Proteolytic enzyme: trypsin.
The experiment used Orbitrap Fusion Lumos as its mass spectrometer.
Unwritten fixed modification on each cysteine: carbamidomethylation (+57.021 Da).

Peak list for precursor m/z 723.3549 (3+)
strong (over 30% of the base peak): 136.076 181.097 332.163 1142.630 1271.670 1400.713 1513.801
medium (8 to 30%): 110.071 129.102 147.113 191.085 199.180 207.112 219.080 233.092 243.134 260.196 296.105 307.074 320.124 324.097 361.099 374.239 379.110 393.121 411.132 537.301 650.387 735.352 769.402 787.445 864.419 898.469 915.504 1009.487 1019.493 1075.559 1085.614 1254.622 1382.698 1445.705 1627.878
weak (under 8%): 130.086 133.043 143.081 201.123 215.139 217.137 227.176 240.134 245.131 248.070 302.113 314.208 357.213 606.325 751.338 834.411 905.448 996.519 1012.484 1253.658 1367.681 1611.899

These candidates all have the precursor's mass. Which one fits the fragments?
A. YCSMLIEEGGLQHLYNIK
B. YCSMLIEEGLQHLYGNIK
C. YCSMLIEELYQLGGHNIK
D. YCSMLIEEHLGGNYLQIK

YCSMLIEEGGLQHLYNIK, candidate A. b and y ions matched in the spectrum: 14 for A, 10 for B, 9 for C and 8 for D.

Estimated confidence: 0.99
Marked peaks: {"136.076": "Y immonium", "1400.713": "y12", "1142.630": "y10", "1271.670": "y11", "332.163": "int(SML)", "1513.801": "y13", "219.080": "int(SM)", "324.097": "b2", "787.445": "y6", "537.301": "y4", "411.132": "b3", "650.387": "y5", "1382.698": "y12-H2O", "199.180": "int(LI-CO)", "379.110": "int(CSM)", "147.113": "y1", "191.085": "int(SM-CO)", "1085.614": "y9", "393.121": "b3-H2O", "915.504": "y7", "898.469": "y7-NH3", "374.239": "y3", "296.105": "a2", "110.071": "H immonium", "243.134": "int(IE)", "361.099": "int(CSM-H2O)", "260.196": "y2", "129.102": "y1-H2O", "245.131": "int(ML)", "215.139": "int(IE-CO)", "130.086": "y1-NH3", "1253.658": "y11-H2O", "248.070": "int(CS)", "227.176": "int(LI)", "357.213": "y3-NH3", "217.137": "int(ML-CO)", "133.043": "C(cam) immonium"}